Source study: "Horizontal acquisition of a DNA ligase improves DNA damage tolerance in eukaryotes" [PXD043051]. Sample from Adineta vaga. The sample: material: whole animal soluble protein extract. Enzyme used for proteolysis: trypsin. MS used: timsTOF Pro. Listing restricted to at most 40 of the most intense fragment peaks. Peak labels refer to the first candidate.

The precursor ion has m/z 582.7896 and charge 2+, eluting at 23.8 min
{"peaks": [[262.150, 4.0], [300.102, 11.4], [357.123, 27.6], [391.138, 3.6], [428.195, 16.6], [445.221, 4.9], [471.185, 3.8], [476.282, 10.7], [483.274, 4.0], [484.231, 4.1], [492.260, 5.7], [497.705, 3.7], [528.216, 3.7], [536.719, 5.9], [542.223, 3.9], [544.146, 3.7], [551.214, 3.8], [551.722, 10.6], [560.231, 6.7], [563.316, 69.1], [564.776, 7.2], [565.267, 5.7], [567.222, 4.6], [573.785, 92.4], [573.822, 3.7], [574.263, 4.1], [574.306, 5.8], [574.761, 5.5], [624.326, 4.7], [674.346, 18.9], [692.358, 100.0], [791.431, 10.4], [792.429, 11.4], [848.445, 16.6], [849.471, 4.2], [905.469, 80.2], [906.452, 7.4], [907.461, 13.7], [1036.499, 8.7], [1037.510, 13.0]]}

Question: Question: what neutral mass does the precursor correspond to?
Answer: (m/z − 1.00728) × 2 = 1163.565 Da.

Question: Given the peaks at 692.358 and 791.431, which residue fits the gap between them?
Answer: The difference is 99.073, which corresponds to valine (V), residue mass 99.068.

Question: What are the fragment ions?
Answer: y2 at 262.150, y4 at 476.282, y5 at 563.316, y6 at 692.358, y7 at 791.431, y8 at 848.445, y9 at 905.469, y10 at 1036.499, y6-H2O at 674.346, b3-NH3 at 300.102, b4-NH3 at 357.123, precursor-H2O^2+ at 573.785

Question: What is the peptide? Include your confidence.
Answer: QMGGVESTLSR
Confidence in the match: 0.99